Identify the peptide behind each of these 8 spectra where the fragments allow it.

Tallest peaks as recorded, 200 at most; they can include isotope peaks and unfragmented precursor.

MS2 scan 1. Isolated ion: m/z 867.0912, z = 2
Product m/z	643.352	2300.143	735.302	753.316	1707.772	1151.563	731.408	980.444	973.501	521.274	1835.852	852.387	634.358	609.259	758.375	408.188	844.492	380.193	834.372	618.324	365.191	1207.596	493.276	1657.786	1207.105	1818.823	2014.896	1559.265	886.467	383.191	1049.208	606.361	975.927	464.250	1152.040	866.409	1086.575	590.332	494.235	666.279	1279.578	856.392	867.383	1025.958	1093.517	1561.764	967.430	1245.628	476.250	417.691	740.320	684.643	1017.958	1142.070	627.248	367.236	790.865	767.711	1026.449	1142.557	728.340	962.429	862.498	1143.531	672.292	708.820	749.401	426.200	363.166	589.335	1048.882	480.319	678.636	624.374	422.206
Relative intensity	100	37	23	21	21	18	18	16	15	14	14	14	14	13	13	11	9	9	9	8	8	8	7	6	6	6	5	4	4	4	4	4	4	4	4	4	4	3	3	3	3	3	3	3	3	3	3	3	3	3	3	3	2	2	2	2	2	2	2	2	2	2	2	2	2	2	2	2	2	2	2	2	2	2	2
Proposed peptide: unidentified
Neutral mass: 1732.168 Da

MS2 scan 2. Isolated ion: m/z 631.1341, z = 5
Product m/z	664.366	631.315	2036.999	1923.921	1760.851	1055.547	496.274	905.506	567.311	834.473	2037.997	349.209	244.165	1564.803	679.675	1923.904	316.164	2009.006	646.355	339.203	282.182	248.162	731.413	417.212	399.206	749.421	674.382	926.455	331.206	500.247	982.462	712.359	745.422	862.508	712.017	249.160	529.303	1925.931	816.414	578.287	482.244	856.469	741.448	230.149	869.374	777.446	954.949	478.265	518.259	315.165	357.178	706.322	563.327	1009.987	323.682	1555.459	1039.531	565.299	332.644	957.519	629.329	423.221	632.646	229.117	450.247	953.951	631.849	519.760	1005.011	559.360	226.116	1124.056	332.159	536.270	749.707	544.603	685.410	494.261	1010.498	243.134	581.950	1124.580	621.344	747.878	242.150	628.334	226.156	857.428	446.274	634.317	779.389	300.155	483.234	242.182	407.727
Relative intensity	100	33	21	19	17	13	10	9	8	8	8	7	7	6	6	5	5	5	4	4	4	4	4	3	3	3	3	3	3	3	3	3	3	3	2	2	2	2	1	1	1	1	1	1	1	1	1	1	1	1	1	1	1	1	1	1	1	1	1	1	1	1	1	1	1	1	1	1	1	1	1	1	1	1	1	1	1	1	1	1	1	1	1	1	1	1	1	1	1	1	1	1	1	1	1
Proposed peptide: KADEILRNDPDLNHEYLPIAGLPAFTTK
Probability correct: 0.90
Molecular formula: C142H223N37O44
Theoretical neutral mass: 3150.6350 Da
Mass error: -0.3 ppm
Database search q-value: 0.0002
Neutral mass: 3150.634 Da
Order not shown by the fragments: K1-D3, E4-D9, P10-D11, L12-N13, T27-K28
Peak annotations: 229.117 is int(DL) | 230.149 is y2-H2O | 242.150 is int(IAG) | 243.134 is int(EI) | 248.162 is y2 | 282.182 is int(PIA) | 315.165 is b3 | 316.164 is int(PAF) | 323.682 is y6-H2O++ | 339.203 is int(PIAG) | 349.209 is y3 | 417.212 is int(PAFT) | 423.221 is b11+++ | 478.265 is y4-H2O | 483.234 is int(RNDP) | 496.274 is y4 | 518.259 is int(PAFTT) | 519.760 is b9-NH3++ | 544.603 is b14+++ | 567.311 is y5 | 634.317 is b11++ | 646.355 is y6-H2O | 664.366 is y6 | 679.675 is b17+++ | 712.017 is b18+++ | 747.878 is b13++ | 749.707 is b19+++ | 777.446 is y7 | 816.414 is b14++ | 834.473 is y8 | 905.506 is y9 | 953.951 is b16-NH3++ | 1009.987 is b17-H2O++ | 1055.547 is b9 | 1124.056 is b19++ | 1760.851 is b15 | 1923.921 is b16 | 2009.006 is a17 | 2036.999 is b17 | 2037.997 is b17 13C

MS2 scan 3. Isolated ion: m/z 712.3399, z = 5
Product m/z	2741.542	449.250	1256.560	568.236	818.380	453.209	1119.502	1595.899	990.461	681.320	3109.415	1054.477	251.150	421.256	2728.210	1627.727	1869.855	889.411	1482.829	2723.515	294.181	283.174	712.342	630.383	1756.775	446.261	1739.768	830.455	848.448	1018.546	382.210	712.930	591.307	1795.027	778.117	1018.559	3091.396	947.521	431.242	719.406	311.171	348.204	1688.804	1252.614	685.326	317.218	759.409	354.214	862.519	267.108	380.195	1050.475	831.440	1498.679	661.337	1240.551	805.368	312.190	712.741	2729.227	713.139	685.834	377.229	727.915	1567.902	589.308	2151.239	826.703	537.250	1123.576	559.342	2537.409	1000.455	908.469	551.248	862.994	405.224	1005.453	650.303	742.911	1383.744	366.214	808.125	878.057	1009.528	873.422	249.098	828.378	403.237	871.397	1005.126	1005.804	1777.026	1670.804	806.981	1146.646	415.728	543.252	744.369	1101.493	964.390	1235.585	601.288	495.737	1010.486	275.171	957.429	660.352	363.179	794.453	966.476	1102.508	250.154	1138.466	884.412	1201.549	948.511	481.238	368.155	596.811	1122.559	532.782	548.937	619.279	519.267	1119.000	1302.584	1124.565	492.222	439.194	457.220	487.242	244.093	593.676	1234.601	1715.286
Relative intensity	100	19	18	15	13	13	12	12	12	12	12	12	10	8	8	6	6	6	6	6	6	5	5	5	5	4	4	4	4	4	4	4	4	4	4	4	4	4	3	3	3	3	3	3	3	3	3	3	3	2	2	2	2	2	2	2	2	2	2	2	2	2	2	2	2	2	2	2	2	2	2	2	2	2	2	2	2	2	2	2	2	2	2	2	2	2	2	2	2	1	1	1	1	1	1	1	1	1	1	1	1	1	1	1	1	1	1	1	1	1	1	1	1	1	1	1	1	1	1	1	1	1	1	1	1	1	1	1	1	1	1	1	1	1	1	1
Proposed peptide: TPLHPGGVAPHQEHTELEEELHETAHIDYDR
Probability correct: 0.99
Molecular formula: C154H229N45O53
Theoretical neutral mass: 3556.6607 Da
Mass error: +0.7 ppm
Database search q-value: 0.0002
Neutral mass: 3556.663 Da
Order not shown by the fragments: T1-L3, P5-G7, P10-H11, T15-E16, Y29-R31
Peak annotations: 249.098 is int(EH-H2O) | 251.150 is int(LH) | 267.108 is int(EH) | 294.181 is b3-H2O | 311.171 is int(PGGV) | 312.190 is b3 | 348.204 is int(PLH) | 363.179 is int(PHQ) | 368.155 is int(EHT) | 382.210 is int(PGGVA) | 405.224 is int(LHPG) | 415.728 is b9++ | 421.256 is a4 | 431.242 is b4-H2O | 439.194 is int(HETA) | 449.250 is b4 | 453.209 is y3 | 457.220 is y11+++ | 481.238 is int(HTEL) | 492.222 is int(PHQE) | 495.737 is y8++ | 532.782 is b11++ | 543.252 is y13+++ | 551.248 is y9-H2O++ | 568.236 is y4 | 596.811 is b12++ | 660.352 is b7 | 661.337 is b13++ | 681.320 is y5 | 685.326 is y11++ | 685.834 is y11++ 13C | 712.342 is precursor^5 | 759.409 is b8 | 805.368 is y13-H2O++ | 818.380 is y6 | 830.455 is b9 | 871.397 is y7-H2O | 889.411 is y7 | 990.461 is y8 | 1050.475 is y17++ | 1101.493 is y9-H2O | 1119.000 is y18++ | 1119.502 is y9 | 1256.560 is y10 | 1498.679 is y12 | 1627.727 is y13 | 1670.804 is b16-H2O | 1688.804 is b16 | 1756.775 is y14 | 1869.855 is y15 | 2728.210 is y22 | 2729.227 is y22 13C | 3091.396 is y27-H2O | 3109.415 is y27

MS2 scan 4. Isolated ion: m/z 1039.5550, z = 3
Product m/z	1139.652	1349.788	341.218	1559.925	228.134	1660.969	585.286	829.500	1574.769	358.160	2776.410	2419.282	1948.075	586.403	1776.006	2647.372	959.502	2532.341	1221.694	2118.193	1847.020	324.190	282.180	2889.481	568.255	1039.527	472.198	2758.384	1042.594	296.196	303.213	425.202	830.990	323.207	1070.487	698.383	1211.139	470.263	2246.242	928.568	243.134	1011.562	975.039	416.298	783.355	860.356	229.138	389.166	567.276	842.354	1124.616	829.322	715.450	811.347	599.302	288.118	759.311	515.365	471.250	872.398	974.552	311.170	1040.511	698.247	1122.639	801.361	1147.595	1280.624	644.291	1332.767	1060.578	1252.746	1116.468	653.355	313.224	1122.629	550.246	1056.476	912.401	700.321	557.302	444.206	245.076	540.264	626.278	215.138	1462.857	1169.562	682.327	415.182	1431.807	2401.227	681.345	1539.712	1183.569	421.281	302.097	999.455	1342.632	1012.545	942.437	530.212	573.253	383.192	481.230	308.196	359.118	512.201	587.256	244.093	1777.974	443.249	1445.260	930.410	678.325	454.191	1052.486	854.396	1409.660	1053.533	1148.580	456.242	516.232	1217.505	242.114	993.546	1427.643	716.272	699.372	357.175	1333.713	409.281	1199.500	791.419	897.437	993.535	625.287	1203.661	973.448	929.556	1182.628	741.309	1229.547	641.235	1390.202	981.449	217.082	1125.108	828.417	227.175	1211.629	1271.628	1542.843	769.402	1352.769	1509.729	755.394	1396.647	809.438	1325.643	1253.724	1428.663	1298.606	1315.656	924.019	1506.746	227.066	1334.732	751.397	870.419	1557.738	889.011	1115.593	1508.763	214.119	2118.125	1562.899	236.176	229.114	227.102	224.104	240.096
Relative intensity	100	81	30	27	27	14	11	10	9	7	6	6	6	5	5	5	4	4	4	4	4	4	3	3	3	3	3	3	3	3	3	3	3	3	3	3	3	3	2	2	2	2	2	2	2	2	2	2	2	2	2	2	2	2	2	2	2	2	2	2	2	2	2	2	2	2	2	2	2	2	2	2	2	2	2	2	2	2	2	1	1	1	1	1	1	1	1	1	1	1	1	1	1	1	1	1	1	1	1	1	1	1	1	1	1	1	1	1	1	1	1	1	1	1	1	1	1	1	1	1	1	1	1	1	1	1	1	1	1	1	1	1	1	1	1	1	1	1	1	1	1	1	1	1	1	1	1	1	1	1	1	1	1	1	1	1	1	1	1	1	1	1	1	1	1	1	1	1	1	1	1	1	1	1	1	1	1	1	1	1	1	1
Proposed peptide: NLIEDIGDEGITADTPIPIPNVNEAVLRK
Probability correct: 0.99
Molecular formula: C136H226N36O47
Theoretical neutral mass: 3115.6401 Da
Mass error: +1.0 ppm
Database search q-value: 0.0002
Neutral mass: 3115.643 Da
Order not shown by the fragments: N1-L2, R28-K29
Peak annotations: 214.119 is int(NV) | 215.138 is int(IT) | 217.082 is int(DT) | 227.066 is int(ED-H2O) | 227.175 is int(LI) | 228.134 is b2 | 229.138 is b2 13C | 243.134 is int(IE) | 244.093 is int(NE) | 245.076 is int(ED) | 288.118 is int(TAD) | 302.097 is int(GDE) | 303.213 is y2 | 308.196 is int(PIP) | 311.170 is int(PNV) | 313.224 is a3 | 323.207 is b3-H2O | 324.190 is b3-NH3 | 341.218 is b3 | 358.160 is int(IED) | 359.118 is int(GDEG) | 389.166 is int(TADT) | 415.182 is int(EDIG) | 416.298 is y3 | 421.281 is int(PIPI) | 470.263 is b4 | 515.365 is y4 | 567.276 is b5-H2O | 568.255 is b5-NH3 | 585.286 is b5 | 586.403 is y5 | 681.345 is b6-NH3 | 698.383 is b6 | 715.450 is y6 | 755.394 is b7 | 829.500 is y7 | 830.990 is y15++ | 870.419 is b8 | 924.019 is y17++ | 928.568 is y8 | 974.552 is y18++ | 981.449 is b9-H2O | 999.455 is b9 | 1042.594 is y9 | 1056.476 is b10 | 1115.593 is y21-NH3++ | 1122.629 is y10-NH3 | 1139.652 is y10 | 1169.562 is b11 | 1252.746 is y11 | 1332.767 is y12-NH3 | 1349.788 is y12 | 1445.260 is y27++ | 1462.857 is y13 | 1539.712 is b15-H2O | 1557.738 is b15 | 1559.925 is y14 | 1660.969 is y15 | 1776.006 is y16 | 1847.020 is y17 | 1948.075 is y18 | 2118.193 is y20 | 2401.227 is y23-H2O | 2419.282 is y23 | 2532.341 is y24 | 2647.372 is y25 | 2758.384 is y26-H2O | 2776.410 is y26 | 2889.481 is y27

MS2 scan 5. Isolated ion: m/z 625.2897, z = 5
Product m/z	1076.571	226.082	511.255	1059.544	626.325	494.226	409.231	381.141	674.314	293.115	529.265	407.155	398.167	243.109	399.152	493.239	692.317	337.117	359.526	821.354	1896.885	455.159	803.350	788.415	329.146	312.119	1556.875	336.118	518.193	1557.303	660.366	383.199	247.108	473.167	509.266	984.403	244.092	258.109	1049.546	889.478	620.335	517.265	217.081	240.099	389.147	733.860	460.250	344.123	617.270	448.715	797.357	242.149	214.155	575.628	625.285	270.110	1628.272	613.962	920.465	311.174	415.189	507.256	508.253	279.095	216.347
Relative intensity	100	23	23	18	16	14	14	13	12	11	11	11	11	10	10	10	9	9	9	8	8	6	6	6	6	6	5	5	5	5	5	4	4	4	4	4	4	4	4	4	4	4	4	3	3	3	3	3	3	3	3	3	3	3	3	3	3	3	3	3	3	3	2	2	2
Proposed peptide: QAESLYENQYGDLEQYDPREREPHR
Probability correct: 0.90
Molecular formula: C133H196N40O48
Theoretical neutral mass: 3121.4126 Da
Mass error: -0.1 ppm
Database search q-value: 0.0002
Neutral mass: 3121.412 Da
Order not shown by the fragments: Q1-E3, S4-L5, N8-Y10, L13-D17, P18-E22, P23-R25
Peak annotations: 217.081 is int(ES) | 226.082 is int(EN-H2O) | 240.099 is int(EQ-H2O) | 243.109 is int(NQ) | 244.092 is int(EN) | 258.109 is int(EQ) | 279.095 is int(YD) | 293.115 is int(YE) | 312.119 is b3-NH3 | 329.146 is b3 | 336.118 is int(YGD) | 359.526 is y8+++ | 389.147 is int(YEN-H2O) | 398.167 is b4-H2O | 399.152 is b4-NH3 | 407.155 is int(YEN) | 409.231 is y3 | 511.255 is b5-H2O | 529.265 is b5 | 575.628 is y13+++ | 613.962 is y14+++ | 674.314 is b6-H2O | 692.317 is b6 | 803.350 is b7-H2O | 821.354 is b7 | 1059.544 is y8-NH3 | 1076.571 is y8 | 1896.885 is y15

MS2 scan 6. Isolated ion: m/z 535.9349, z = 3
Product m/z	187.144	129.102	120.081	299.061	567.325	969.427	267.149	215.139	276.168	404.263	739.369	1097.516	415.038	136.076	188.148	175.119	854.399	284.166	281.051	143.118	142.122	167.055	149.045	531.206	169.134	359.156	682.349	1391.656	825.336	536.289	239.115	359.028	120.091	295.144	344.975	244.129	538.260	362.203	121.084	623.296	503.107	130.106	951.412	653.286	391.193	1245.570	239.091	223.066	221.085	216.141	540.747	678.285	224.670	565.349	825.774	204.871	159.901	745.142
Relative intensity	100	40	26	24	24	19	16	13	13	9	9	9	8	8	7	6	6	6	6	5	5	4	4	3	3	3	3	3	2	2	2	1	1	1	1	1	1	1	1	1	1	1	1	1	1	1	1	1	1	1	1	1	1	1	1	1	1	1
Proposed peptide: KKYFDGEDMFVVK
Probability correct: 0.90
Molecular formula: C75H112N16O21S
Theoretical neutral mass: 1604.7909 Da
Mass error: -5.0 ppm
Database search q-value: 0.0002
Neutral mass: 1604.783 Da
Order not shown by the fragments: Y3-F4, E7-K13
Peak annotations: 120.081 is imm. F | 121.084 is imm. F 13C | 129.102 is b2++ | 136.076 is imm. Y | 284.166 is b4++ | 567.325 is b4 | 682.349 is b5 | 739.369 is b6

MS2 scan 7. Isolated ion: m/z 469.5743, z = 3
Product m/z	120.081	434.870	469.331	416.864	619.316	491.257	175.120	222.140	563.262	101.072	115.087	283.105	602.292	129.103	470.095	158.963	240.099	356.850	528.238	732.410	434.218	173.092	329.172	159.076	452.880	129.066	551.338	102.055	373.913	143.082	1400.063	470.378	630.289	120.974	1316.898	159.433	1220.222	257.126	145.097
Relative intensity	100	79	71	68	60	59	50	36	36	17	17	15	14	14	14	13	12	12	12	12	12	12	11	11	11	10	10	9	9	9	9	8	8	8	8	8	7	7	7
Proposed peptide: AAEQQFLQSQTR
Probability correct: 0.99
Molecular formula: C59H95N19O21
Theoretical neutral mass: 1405.6950 Da
Mass error: +4.3 ppm
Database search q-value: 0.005
Neutral mass: 1405.701 Da
Order not shown by the fragments: E3-Q5, S9-T11
Peak annotations: 101.072 is imm. Q | 102.055 is imm. E | 115.087 is a2 | 120.081 is imm. F | 143.082 is b2 | 175.120 is y1 | 257.126 is int(QQ) | 491.257 is y4 | 528.238 is b5 | 602.292 is y5-NH3 | 619.316 is y5 | 732.410 is y6

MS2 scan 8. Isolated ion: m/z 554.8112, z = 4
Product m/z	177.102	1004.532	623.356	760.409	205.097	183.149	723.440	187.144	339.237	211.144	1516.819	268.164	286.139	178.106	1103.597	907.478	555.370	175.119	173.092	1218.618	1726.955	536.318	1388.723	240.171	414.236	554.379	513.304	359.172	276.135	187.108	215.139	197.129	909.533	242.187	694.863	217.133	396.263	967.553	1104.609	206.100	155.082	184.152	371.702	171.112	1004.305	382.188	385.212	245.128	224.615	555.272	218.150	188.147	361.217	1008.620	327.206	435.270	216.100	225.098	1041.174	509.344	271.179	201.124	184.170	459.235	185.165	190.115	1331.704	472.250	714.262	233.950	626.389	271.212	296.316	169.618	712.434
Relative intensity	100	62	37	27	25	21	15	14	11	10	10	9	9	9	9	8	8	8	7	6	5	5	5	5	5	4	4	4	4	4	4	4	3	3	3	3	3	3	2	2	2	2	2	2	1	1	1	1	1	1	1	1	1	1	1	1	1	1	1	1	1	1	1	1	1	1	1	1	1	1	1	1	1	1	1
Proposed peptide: GFATIPLKGIDVPFHSTFLR
Probability correct: 0.99
Molecular formula: C106H162N26O26
Theoretical neutral mass: 2215.2154 Da
Mass error: +0.2 ppm
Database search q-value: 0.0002
Neutral mass: 2215.216 Da
Order not shown by the fragments: G1-F2, T4-I5, P6-L7, F18-L19
Peak annotations: 155.082 is int(AT-H2O) | 171.112 is int(GI) | 173.092 is int(AT) | 175.119 is y1 | 177.102 is a2 | 178.106 is a2 13C | 183.149 is int(IP-CO) | 184.152 is int(IP-CO) 13C | 187.144 is int(TI-CO) | 188.147 is int(TI-CO) 13C | 197.129 is int(VP) | 205.097 is b2 | 206.100 is b2 13C | 211.144 is int(IP) | 215.139 is int(TI) | 217.133 is int(PF-CO) | 225.098 is int(HS) | 242.187 is int(LK) | 245.128 is int(PF) | 271.179 is y2-NH3 | 276.135 is b3 | 286.139 is int(GID) | 339.237 is int(PLK) | 359.172 is b4-H2O | 371.702 is y6-H2O++ | 382.188 is int(PFH) | 414.236 is int(KGID) | 435.270 is y3 | 472.250 is b5-H2O | 509.344 is int(PLKGI) | 536.318 is y4 | 623.356 is y5 | 694.863 is y12++ | 760.409 is y6 | 907.478 is y7 | 1004.532 is y8 | 1103.597 is y9 | 1104.609 is y9 13C | 1218.618 is y10 | 1331.704 is y11 | 1388.723 is y12 | 1516.819 is y13 | 1726.955 is y15

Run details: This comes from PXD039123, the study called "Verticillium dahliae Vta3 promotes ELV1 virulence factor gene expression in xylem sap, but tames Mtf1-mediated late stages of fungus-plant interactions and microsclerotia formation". Derived from Verticillium dahliae JR2. The study examines how the transcription factor Vta3 of the tomato wilt fungus Verticillium dahliae controls virulence genes and the regulator Mtf1. For proteomics, GFP-Trap pull-downs from the wild type, a free-GFP strain and a Vta3-GFP strain tested whether Mtf1 co-purifies with Vta3. The sample was digested using trypsin. The mass spectrometer used for acquisition was Q Exactive HF. Fragment m/z values are singly charged equivalents where a charge could be assigned, and as recorded otherwise.